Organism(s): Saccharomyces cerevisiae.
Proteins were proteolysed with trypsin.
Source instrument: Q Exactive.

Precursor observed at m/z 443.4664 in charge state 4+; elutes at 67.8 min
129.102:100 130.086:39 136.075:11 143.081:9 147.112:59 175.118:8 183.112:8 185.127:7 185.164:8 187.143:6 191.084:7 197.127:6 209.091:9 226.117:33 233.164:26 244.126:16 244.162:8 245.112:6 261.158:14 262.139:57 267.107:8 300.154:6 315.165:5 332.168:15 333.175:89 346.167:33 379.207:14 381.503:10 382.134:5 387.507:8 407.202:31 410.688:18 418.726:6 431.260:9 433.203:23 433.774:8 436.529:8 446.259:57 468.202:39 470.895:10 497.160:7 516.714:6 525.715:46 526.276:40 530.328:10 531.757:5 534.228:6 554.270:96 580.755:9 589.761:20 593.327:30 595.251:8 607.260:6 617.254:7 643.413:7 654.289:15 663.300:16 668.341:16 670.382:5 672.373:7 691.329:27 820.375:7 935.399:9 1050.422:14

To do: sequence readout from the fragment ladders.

Precursor m/z 443.4664, charge 4+, neutral mass 1769.836 Da.

y series, reading in from the C-terminus, initial value water plus a proton (19.018):
y1 147.112: +128.094 = K
y2 262.139: +115.027 = D
y3 333.175: +71.036 = A
y4 446.259: +113.084 = L/I
y5 593.327: +147.068 = F
Difference between MH+ and the last y ion: 1177.52 = residues not identified by this step

Beginning at a proton (1.007), read the b ions from the N-terminus:
b ion 407.202: +406.195 = residues not identified by this step
b ion 554.270: +147.068 = F
b ion 691.329: +137.059 = H
b ion 820.375: +129.046 = E
b ion 935.399: +115.024 = D
b ion 1050.422: +115.023 = D

From b 1050.422, y 593.327 and the neutral mass: 128.10 = K

Putting the steps together: {406.195}FHEDDKFLADK. This is not a full sequence. L stands for leucine or isoleucine, which have the same mass.

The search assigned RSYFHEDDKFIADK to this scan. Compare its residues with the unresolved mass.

406.195: RSY, 406.196 by calculation
Whole peptide: calculated 1769.837 Da, measured 1769.836.

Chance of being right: 99%
Labelled peaks: 129.102 is y1-18; 554.270 is b4; 333.175 is y3; 147.112 is y1; 262.139 is y2; 446.259 is y4; 525.715 is b8^2; 526.276 is a4; 130.086 is y1-17; 468.202 is b7^2; 346.167 is b5^2; 407.202 is b3; 593.327 is y5; 691.329 is b5; 233.164 is internal FI-28; 589.761 is b9^2; 410.688 is b6^2; 244.126 is y2-18; 663.300 is b10^2; 654.289 is b10-18^2; 261.158 is internal FI; 379.207 is a3; 1050.422 is b8; 136.075 is imm Y; 935.399 is b7; 580.755 is b9-18^2; 267.107 is internal HE; 497.160 is internal HEDD; 820.375 is b6; 185.127 is internal IA; 516.714 is b8-18^2; 418.726 is y7^2; 300.154 is internal IAD; 245.112 is y2-17; 382.134 is internal HED; 315.165 is y3-18; 531.757 is y9-18^2